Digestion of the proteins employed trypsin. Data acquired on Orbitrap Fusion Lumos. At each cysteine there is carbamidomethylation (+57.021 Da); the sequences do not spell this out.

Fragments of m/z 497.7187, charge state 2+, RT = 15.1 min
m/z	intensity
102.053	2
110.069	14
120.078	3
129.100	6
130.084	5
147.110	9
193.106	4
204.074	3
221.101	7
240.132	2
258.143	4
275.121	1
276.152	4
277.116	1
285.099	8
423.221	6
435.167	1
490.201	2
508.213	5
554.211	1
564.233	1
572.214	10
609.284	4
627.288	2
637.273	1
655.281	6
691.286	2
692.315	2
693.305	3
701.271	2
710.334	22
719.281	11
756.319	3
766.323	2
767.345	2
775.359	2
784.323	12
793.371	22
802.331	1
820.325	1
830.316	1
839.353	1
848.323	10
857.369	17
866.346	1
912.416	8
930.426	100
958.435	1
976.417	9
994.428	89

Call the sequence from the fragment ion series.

The precursor, m/z 497.7187 with charge state 2+, has neutral mass 993.423 Da.

y series, C-terminal residue first, counted from water plus a proton (19.018):
y1 147.110: +128.092 = K
y2 276.152: +129.042 = E
y3 423.221: +147.069 = F
y? 609.284: +186.063 = a gap that could be W, or A + D, or E + G
y? 710.334: +101.050 = T
y? 857.369: +147.035 = M(+15.99)
Subtract the last y ion from the whole peptide (MH+): 137.06 = H

Start at 1.007 (a proton) and follow the b series from the N-terminus:
b2 285.099: +284.092 = a gap that could be H + M(+15.99)
b? 572.214: +287.115 = a gap that could be T + W
b? 719.281: +147.067 = F
b? 848.323: +129.042 = E
From the last b ion to the whole peptide (MH+, less water): 128.10 = K

Partial sequence: HM[Oxidation]T(186.063 Da)FEK.

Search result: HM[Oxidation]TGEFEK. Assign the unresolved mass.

Gap 186.063 -> GE (186.064)
The whole peptide comes to 993.423 Da, against 993.423 measured.

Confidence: very strong
Ions assigned: 994.428 = prec, 710.334 = y_6, 793.371 = y_7-CH4SO, 857.369 = y_7, 110.069 = H immonium, 784.323 = b_7-CH4SO, 719.281 = b_6, 848.323 = b_7, 572.214 = b_5, 147.110 = y_1, 285.099 = b_2, 221.101 = b_2-CH4SO, 655.281 = b_6-CH4SO, 423.221 = y_3, 129.100 = y_1-H2O, 130.084 = y_1-NH3, 508.213 = b_5-CH4SO, 609.284 = y_5, 258.143 = y_2-H2O, 276.152 = y_2, 693.305 = y_6-NH3, 120.078 = F immonium, 692.315 = y_6-H2O, 691.286 = a_6, 701.271 = b_6-H2O, 820.325 = a_7, 839.353 = y_7-H2O, 830.316 = b_7-H2O, 554.211 = b_5-H2O